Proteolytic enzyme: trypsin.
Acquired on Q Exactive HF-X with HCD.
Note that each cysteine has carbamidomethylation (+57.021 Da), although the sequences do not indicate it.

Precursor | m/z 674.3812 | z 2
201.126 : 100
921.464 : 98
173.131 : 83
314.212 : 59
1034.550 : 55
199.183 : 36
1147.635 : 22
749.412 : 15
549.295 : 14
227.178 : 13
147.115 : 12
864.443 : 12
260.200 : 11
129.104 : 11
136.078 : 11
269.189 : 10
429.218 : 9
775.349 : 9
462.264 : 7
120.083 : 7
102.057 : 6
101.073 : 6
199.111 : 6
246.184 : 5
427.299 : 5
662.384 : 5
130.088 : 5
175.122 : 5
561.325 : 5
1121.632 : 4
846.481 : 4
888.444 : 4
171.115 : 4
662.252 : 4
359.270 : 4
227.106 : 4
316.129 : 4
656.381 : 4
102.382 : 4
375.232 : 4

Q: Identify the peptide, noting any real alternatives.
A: SIIIGDSLSSDIK - firm, 99%

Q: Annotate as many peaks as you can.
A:
- 201.126: b2+
- 921.464: y9+
- 173.131: a2+
- 314.212: b3+
- 1034.550: y10+
- 199.183: II-CO internal
- 1147.635: y11+
- 749.412: y7+
- 549.295: y5+
- 227.178: II internal
- 147.115: y1+
- 864.443: y8+
- 260.200: y2+
- 129.104: y1-H2O+
- 462.264: y4+
- 427.299: b4+
- 662.384: y6+
- 130.088: y1-NH3+
- 171.115: IG internal
- 375.232: y3+

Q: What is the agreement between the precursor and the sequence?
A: Expected m/z 674.3719; deviation +13.7 ppm.

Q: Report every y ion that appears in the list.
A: y1, y2, y3, y4, y5, y6, y7, y8, y9, y10 and y11.

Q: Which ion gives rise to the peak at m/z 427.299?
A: The identity of the m/z 427.299 peak is b4+: the first 4 residues (SIII), charge 1+.